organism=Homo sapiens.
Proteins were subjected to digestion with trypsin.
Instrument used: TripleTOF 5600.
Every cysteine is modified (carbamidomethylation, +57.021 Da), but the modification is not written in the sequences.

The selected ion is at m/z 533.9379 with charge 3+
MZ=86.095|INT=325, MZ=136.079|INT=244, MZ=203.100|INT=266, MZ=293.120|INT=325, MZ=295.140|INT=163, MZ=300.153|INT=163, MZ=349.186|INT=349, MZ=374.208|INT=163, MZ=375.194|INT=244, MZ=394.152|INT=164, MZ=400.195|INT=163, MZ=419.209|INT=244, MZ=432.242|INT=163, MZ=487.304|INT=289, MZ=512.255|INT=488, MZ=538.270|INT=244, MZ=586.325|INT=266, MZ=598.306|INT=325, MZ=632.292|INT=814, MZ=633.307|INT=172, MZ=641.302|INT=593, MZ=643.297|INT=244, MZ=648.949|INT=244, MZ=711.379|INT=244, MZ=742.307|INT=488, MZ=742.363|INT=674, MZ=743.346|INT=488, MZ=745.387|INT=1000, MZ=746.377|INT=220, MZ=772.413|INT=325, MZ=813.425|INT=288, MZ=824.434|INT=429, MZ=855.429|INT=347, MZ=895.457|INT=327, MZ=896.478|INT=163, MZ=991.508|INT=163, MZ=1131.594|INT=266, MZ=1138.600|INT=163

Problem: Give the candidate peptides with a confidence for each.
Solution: EEPIYIITEYMAK, 90%

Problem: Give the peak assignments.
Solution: 86.095: imm L/I, 349.186: y3, 374.208: int(PIY), 419.209: y7-H2O++, 512.255: y4, 632.292: b5, 641.302: y5, 745.387: b6, 855.429: y7, 1131.594: y9

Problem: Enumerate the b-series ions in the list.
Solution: b5 and b6.

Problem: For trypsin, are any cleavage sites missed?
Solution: No.